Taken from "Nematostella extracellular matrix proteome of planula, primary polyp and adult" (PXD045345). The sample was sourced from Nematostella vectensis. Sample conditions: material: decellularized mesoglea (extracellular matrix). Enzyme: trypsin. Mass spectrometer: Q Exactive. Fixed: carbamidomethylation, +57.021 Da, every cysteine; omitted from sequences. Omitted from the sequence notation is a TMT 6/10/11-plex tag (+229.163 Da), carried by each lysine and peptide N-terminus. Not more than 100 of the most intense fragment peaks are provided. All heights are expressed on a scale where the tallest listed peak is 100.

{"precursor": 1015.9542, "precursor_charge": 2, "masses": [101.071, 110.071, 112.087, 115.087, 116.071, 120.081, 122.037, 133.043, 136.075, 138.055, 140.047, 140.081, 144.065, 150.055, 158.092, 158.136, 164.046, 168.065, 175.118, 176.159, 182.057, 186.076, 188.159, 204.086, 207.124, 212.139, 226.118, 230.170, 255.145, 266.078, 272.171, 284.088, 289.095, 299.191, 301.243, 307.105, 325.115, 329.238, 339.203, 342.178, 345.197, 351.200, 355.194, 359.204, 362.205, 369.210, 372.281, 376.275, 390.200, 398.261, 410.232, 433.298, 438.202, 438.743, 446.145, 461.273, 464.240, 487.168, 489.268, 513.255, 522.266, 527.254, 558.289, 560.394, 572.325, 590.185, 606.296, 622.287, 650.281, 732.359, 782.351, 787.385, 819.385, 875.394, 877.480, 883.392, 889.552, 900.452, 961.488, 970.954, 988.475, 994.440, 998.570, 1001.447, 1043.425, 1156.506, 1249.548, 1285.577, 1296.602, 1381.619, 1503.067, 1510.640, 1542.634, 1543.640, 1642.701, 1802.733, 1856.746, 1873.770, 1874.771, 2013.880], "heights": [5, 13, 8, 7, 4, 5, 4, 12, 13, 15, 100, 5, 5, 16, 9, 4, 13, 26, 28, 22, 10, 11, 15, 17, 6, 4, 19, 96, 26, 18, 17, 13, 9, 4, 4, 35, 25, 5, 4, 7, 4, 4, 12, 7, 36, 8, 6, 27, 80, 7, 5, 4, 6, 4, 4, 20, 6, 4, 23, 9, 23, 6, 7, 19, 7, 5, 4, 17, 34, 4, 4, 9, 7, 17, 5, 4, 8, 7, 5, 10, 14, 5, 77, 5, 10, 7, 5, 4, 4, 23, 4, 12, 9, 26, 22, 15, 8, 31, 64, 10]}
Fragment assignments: 112.087 is imm R-NH3 | 133.043 is imm C(cam) | 136.075 is imm Y | 158.092 is y1-NH3 | 175.118 is y1 | 230.170 is cleaved tag | 255.145 is y2-NH3 | 272.171 is y2 | 342.178 is y3-NH3 | 359.204 is y3 | 362.205 is a1 | 390.200 is b1 | 461.273 is a2 | 489.268 is b2 | 522.266 is y4 | 782.351 is y6 | 875.394 is b5 | 883.392 is y7 | 988.475 is b6 | 1043.425 is y8 | 1156.506 is y9 | 1249.548 is b8 | 1542.634 is y12
Putative IDs:
1) CVCPQ[+0.9840]ICTMEYSPR (0.95)
Modifications: deamidation on Q5 | Formula: C81[13C]4H136N21[15N]O27S4 | Theoretical neutral mass: 2029.8933 Da | Precursor mass error: +0.3 ppm | Cleavages seen: 10 of 13 | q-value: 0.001 | Observed mass: 2029.894 Da | Order not shown by the fragments: C3-Q5, M9-E10